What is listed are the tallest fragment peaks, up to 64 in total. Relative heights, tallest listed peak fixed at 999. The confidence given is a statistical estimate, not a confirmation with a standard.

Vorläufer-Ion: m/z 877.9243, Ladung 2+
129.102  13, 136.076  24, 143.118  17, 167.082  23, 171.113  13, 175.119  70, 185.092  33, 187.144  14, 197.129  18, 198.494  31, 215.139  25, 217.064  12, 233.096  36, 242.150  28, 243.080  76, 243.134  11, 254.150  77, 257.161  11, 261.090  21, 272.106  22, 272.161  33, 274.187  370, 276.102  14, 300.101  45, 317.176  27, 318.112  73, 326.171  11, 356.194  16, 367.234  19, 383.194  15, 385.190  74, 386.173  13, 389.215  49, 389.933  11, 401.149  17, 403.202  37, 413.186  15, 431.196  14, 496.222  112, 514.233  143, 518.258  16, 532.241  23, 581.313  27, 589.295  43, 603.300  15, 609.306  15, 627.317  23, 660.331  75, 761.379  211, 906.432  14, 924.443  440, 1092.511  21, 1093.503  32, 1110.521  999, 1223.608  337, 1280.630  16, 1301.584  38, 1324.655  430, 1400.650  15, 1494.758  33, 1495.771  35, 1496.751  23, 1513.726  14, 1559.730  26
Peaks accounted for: 175.119 = y1+ +R, 274.187 = y2+ +V, 389.215 = y3+ +D, 518.258 = y4+ +E, 589.295 = y5+ +A, 660.331 = y6+ +A, 761.379 = y7+ +T, 924.443 = y8+ +Y, 1110.521 = y9+ +W, 1223.608 = y10+ +I, 1324.655 = y11+ +T, 1494.758 = y13+ +GL, 261.090 = b2+ +EM, 318.112 = b3+ +G, 431.196 = b4+ +L, 532.241 = b5+ +T, 257.161 = y2-NH3+, 906.432 = y8-H2O+, 1092.511 = y9-H2O+, 1093.503 = y9-NH3+, 603.300 = y10-H2O++, 243.080 = b2-H2O+, 300.101 = b3-H2O+, 413.186 = b4-H2O+, 514.233 = b5-H2O+, 627.317 = b6-H2O+, 233.096 = a2+, 403.202 = a4+, 143.118 = internal GL-CO, 171.113 = internal GL, 187.144 = internal LT-CO, 197.129 = internal LT-H2O, 215.139 = internal LT, 254.150 = internal GLT-H2O, 272.161 = internal GLT, 136.076 = imm. Y, 1495.771 = y13+ 13C
Assignment: EMGLTIWYTAAEDVR (very strong, 99%)
Formula: C78H119N19O25S | Intensity explained: 85% | Cleavages seen: 13 of 14 | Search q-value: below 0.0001 | Source protein: Uncharacterized protein (FUT82_09835, A0A0B7GVI6) | Location: 156-170 | Neutral mass: 1753.834 Da | Stretches of unproven order: E1-M2

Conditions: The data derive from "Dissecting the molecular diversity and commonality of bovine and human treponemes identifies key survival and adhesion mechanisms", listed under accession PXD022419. Sample details: organism: Treponema phagedenis; material: cell pellet. Proteins were digested with trypsin. Instrument: Q Exactive.